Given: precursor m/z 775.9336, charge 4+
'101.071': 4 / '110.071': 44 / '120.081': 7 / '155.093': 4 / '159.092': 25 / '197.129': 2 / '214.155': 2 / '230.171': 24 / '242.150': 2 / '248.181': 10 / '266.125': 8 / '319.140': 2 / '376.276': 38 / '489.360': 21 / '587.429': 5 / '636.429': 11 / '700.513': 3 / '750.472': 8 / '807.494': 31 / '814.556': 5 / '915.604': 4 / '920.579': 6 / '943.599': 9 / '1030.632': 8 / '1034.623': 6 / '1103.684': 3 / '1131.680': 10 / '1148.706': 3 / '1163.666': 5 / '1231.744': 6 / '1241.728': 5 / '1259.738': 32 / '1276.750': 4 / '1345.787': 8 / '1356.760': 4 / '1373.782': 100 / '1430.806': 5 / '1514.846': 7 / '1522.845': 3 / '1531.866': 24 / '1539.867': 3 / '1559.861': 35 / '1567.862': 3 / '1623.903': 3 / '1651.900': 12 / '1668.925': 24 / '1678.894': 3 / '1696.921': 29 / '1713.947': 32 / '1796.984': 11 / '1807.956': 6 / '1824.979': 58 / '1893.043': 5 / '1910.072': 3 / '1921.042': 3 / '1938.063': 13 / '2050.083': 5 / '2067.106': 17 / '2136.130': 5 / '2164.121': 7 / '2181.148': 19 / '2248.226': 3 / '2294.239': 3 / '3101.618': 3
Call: (tmt)-K(tmt)INESTQNWHQLENIGNFIK(tmt)
Reliability: 0.99
Mods: a TMT 6/10/11-plex tag on the N-terminus, a TMT 6/10/11-plex tag on K1 and a TMT 6/10/11-plex tag on K20
Molecular formula: C131[13C]12H225N34[15N]3O39
Monoisotopic mass: 3099.7074 Da
Matched intensity: 87%
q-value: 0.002
Protein match: Calponin-1 (CNN1, P51911)
Residues: 74-93
Residues the ladder does not order: none
Matched peaks: b8 1373.782, b11 1824.979, immonium H 110.071, y1 376.276, b9 1559.861, b7 1259.738, y5 807.494, b10 1696.921, immonium W 159.092, a9 1531.866, tag ion 230.171, a10 1668.925, y2 489.360, b14 2181.148, b13 2067.106, b12 1938.063, y3 636.429, a11 1796.984, b6 1131.680, b4 943.599, a8 1345.787, internal HQ 266.125, b5 1030.632, y4 750.472, immonium F 120.081, b14-NH3 2164.121, a7 1231.744, y6 920.579, b11-NH3 1807.956, y7 1034.623, b7-H2O 1241.728, y8 1163.666, b1 587.429, b3 814.556, b13-NH3 2050.083, y9 1276.750, b8-NH3 1356.760, a4 915.604, immonium Q 101.071, b12-NH3 1921.042, a12 1910.072, b2 700.513, a6 1103.684, b15 2294.239, internal QL-CO 214.155, internal GNF 319.140, internal QL 242.150

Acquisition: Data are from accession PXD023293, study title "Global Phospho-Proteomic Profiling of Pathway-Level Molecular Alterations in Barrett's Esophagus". Sample origin: Homo sapiens. Recorded for this sample: material: esophageal biopsy; multiplexed: Barrett's esophagus, paired adjacent normal and non-Barrett's control biopsies. Digestion was done with trypsin. MS used: Q Exactive HF-X. Note that fragments of known charge are reported as if singly charged.